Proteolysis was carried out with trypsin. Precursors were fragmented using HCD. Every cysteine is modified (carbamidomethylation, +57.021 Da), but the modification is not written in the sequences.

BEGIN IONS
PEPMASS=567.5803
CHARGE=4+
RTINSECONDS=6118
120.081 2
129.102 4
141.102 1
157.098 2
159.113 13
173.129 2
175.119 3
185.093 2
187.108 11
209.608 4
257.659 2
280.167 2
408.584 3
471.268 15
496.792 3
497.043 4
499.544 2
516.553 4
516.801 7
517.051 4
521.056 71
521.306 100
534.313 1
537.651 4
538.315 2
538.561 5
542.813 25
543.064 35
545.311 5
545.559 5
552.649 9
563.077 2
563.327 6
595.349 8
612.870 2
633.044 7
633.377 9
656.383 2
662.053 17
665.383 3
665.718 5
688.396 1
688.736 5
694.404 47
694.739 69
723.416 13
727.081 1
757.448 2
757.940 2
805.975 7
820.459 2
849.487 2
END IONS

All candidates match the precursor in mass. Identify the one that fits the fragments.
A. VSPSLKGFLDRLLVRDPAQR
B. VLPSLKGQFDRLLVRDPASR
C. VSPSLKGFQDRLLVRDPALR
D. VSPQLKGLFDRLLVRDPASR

It is A, VSPSLKGFLDRLLVRDPAQR. Ion types: b and y; matched: 10 for A, 2 for B, 8 for C and 5 for D.

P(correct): 0.99
Ion assignments:
imm. F: 120.081
a2: 159.113
y1: 175.119
b2: 187.108
y10+++: 408.584
y4: 471.268
y17++++: 496.792
y17++++ isotope: 497.043
y18++++: 521.056
y18++++ isotope: 521.306
y19++++: 542.813
y19++++ isotope: 543.064
y14+++: 552.649
p-H2O++++: 563.077
p-NH3++++: 563.327
y15+++: 595.349
y16+++: 633.044
y16+++ isotope: 633.377
y17+++: 662.053
y18+++: 694.404
y18+++ isotope: 694.739
y19+++: 723.416